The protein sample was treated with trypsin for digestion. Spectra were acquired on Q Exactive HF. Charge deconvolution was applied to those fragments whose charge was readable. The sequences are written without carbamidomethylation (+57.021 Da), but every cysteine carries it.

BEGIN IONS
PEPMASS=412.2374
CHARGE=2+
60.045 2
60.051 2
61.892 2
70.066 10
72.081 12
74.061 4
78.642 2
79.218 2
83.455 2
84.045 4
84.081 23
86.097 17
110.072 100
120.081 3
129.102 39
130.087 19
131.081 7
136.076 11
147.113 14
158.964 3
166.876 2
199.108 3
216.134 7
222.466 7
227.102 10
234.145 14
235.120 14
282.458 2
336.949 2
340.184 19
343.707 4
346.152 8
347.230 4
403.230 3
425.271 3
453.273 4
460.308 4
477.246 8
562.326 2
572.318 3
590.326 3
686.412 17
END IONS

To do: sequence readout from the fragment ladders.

The precursor at m/z 412.2374 with charge 2+ has a neutral mass of 822.460 Da.

y ions, from the C-terminus, starting at water plus a proton (19.018):
y1 147.113: +128.095 = K
y2 234.145: +87.032 = S
y3 347.230: +113.085 = L/I
y4 460.308: +113.078 = L/I
y6 686.412: +226.104 = perhaps E + P (order unknown)
Between the last y ion and the whole peptide (MH+): 137.06 = H

b ions: N-terminus first, starting mass one proton (1.007):
b2 235.120: +234.113 = perhaps A + Y, or F + S, or H + P (order unknown)
b4 477.246: +242.126 = perhaps E + L/I, or K + N (order unknown)
b5 590.326: +113.080 = L/I
Mass difference, last b ion to MH+ minus H2O: 215.13 = perhaps K + S (order unknown)

The complement of y 686.412 lies 97.06 from b 235.120: P
The complement of y 460.308 lies 129.05 from b 235.120: E

The peptide in the match is HPELLSK, at 822.460 Da by calculation. The mass differences alone cannot distinguish L from I.

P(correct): 0.99
Peak labels:
147.113 → y1
234.145 → y2
347.230 → y3
460.308 → y4
686.412 → y6
343.707 → y6 2+
235.120 → b2
477.246 → b4
590.326 → b5
129.102 → y1-H2O
130.087 → y1-NH3
216.134 → y2-H2O
346.152 → b3-H2O
572.318 → b5-H2O
403.230 → precursor-H2O 2+
199.108 → internal PE-CO
227.102 → internal PE
453.273 → internal PELL
60.045 → Imm-S
70.066 → Imm-P
84.045 → Imm-E-H2O
84.081 → Imm-K-NH3
86.097 → Imm-L/I
110.072 → Imm-H